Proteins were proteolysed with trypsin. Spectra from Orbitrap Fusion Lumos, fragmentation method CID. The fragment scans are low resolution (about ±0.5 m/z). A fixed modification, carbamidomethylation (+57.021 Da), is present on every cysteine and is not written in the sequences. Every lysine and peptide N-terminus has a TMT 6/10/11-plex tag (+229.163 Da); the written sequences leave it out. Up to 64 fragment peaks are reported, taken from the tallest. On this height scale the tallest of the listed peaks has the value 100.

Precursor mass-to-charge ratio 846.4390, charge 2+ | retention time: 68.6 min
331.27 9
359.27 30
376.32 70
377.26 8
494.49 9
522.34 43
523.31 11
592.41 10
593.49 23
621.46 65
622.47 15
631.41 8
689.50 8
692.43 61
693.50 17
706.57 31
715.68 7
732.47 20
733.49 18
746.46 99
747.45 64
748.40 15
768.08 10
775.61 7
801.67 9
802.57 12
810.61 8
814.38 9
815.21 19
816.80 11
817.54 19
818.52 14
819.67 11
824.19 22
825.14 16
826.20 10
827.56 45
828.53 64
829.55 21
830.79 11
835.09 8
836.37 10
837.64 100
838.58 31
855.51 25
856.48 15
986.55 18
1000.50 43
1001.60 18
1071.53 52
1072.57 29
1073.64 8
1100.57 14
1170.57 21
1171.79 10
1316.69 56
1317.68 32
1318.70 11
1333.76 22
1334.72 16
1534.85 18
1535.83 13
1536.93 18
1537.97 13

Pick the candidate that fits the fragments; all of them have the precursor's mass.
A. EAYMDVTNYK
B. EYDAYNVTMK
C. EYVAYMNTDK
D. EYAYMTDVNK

Choose C, EYVAYMNTDK. Count the b and y ions that match: 6 for A, 6 for B, 16 for C and 7 for D.

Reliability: high
Marked peaks: 376.32 is y1; 621.46 is b3; 692.43 is b4; 1316.69 is b9; 1071.53 is y7; 1000.50 is y6; 522.34 is b2; 1317.68 is b9+i; 706.57 is y4; 359.27 is b1; 1072.57 is y7+i; 855.51 is b5; 593.49 is a3; 1333.76 is y9; 1170.57 is y8; 986.55 is b6; 1001.60 is y6+i; 693.50 is b4+i; 1334.72 is y9+i; 856.48 is b5+i; 622.47 is b3+i; 1100.57 is b7; 523.31 is b2+i; 592.41 is y3; 494.49 is a2; 331.27 is a1; 377.26 is y1+i; 689.50 is y4-NH3